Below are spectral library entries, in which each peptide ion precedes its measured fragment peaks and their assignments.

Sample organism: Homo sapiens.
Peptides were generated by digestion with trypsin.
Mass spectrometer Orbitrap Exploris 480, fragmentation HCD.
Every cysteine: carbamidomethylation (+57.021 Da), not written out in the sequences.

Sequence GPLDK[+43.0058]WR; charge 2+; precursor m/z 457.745
110.071	6	?
120.081	5	?
127.086	98	a2+
129.102	8	?
136.076	6	?
143.117	3	?
147.113	8	?
155.081	100	b2+
155.098	3	?
158.094	2	y1-NH3+
159.091	3	W immonium
175.118	20	y1+
183.149	10	internal-PL-CO
199.181	16	?
201.123	5	internal-LD-CO
211.145	3	internal-PL
217.133	3	?
221.129	3	?
227.175	4	?
227.669	3	?
229.118	14	internal-LD
240.171	8	a3+
250.158	2	b3-H2O+
258.122	3	?
268.165	9	b3+
272.173	3	?
283.143	5	?
288.201	10	?
300.740	2	?
315.203	3	?
326.169	4	internal-PLD
344.174	3	y2-NH3+
351.205	6	?
361.198	22	y2+
369.213	4	?
383.193	9	b4+
400.219	2	internal-LDK[+43.0058]
407.733	22	?
418.726	3	?
420.722	16	y6-NH3++
427.238	6	?
429.233	20	y6++
436.242	66	?
440.233	8	?
449.232	12	parent-NH3++
489.291	20	?
501.221	2	?
515.271	13	y3-NH3+
532.298	22	y3+
604.319	45	?
630.296	37	y4-NH3+
631.309	9	?
645.364	7	?
647.324	73	y4+
671.344	10	?
688.368	12	?
689.388	6	?
717.401	40	?
743.382	37	y5-NH3+
760.405	63	y5+
770.399	4	?
816.420	4	?
817.404	4	?
891.510	4	?
P(correct): 0.90

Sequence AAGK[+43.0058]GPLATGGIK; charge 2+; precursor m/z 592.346
115.087	9	a2+
120.080	5	?
127.086	16	?
129.102	8	y1-H2O+
130.085	2	y1-NH3+
133.043	2	?
136.075	4	?
143.081	12	b2+
147.112	6	y1+
159.091	2	?
175.119	3	?
181.096	2	?
186.123	8	?
199.181	5	?
200.102	7	b3+
212.103	4	?
217.129	9	?
229.129	7	internal-GK[+43.0058]
283.141	2	?
284.101	2	?
300.168	2	internal-AGK[+43.0058]
326.182	3	internal-K[+43.0058]GP
354.176	3	b4-NH3+
371.203	7	b4+
374.239	5	y4+
378.734	10	y8++
383.203	3	internal-GK[+43.0058]GP
385.222	2	?
407.243	9	y9++
411.200	4	b5-NH3+
475.286	10	y5+
484.281	2	y10-NH3++
492.795	3	y10++
499.803	6	?
503.787	6	?
512.791	5	y11-NH3++
521.302	3	y11++
535.322	2	?
546.326	12	y6+
549.317	2	?
550.305	2	?
553.308	3	?
566.318	2	?
570.840	34	?
574.824	5	?
583.270	4	?
636.349	5	?
649.367	2	?
659.406	4	y7+
707.381	6	?
756.460	39	y8+
784.390	3	?
795.476	2	y9-H2O+
813.481	100	y9+
836.427	4	?
921.456	2	?
942.433	3	?
959.492	10	?
967.547	3	y10-NH3+
996.462	4	?
998.594	3	?
1024.571	11	y11-NH3+
1041.606	4	y11+
1083.505	2	?
P(correct): 0.90